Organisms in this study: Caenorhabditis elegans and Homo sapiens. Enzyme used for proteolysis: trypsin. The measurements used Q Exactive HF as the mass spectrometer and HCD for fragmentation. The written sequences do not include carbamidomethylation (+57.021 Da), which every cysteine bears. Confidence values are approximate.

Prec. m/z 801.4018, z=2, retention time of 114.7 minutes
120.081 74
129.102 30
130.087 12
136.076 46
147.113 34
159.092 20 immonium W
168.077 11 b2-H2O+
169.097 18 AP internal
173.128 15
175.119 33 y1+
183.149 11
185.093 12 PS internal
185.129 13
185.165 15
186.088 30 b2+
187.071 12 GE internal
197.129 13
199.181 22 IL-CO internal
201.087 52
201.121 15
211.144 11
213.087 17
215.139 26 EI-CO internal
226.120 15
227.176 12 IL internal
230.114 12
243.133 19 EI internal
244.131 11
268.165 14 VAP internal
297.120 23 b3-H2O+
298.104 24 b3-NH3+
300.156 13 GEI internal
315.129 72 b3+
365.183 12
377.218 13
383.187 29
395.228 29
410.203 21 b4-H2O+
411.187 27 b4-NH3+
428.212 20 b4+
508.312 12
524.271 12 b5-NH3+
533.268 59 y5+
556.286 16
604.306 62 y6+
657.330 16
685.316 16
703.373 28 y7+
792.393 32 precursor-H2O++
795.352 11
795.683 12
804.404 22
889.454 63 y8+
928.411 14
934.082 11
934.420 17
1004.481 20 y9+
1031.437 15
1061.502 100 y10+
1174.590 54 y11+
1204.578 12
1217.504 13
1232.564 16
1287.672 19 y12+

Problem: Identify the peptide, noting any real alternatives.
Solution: {"QGEILGDWVAPSSSR": "99%"}